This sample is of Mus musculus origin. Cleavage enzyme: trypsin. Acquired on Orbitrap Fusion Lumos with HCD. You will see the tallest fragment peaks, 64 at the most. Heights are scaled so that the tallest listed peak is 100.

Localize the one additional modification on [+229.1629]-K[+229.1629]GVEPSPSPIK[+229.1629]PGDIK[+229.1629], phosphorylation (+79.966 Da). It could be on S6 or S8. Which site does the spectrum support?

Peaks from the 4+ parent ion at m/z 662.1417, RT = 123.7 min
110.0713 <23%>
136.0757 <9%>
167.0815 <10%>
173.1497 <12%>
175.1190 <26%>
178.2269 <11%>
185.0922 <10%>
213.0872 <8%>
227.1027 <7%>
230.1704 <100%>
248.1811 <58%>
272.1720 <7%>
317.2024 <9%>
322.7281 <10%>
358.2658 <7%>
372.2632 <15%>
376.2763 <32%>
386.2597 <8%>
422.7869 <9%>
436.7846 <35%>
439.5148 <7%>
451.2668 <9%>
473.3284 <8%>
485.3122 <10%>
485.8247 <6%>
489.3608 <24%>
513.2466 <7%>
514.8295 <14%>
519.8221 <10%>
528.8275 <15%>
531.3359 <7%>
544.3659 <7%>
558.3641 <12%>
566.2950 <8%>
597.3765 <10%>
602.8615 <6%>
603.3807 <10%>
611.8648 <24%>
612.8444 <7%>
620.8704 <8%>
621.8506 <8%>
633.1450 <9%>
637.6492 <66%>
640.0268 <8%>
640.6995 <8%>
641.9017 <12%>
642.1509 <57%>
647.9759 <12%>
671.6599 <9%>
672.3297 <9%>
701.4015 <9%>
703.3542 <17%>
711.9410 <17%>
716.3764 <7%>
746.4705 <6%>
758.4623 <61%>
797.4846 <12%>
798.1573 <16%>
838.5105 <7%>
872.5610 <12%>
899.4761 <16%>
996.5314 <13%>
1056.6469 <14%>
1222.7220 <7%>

It is on S8, making the peptide [+229.1629]-K[+229.1629]GVEPSPS[+79.9663]PIK[+229.1629]PGDIK[+229.1629]. Judged by b6++ at 528.8275 and b6 at 1056.6469, the fit is to S8 and not to S6.

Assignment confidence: 0.99
Fragment annotation: 376.28 -> y1, 489.36 -> y2, 758.46 -> y5, 558.36 -> y6++, 322.73 -> b2++, 372.26 -> b3++, 872.56 -> b4, 436.78 -> b4++, 485.31 -> b5++, 1056.65 -> b6, 528.83 -> b6++, 358.27 -> y1-H2O, 746.47 -> y10-H3PO4++, 838.51 -> y12-H3PO4++, 519.82 -> b6-H2O++, 1222.72 -> b8-H3PO4, 611.86 -> b8-H3PO4++, 637.65 -> parent-H3PO4++++, 230.17 -> intact tag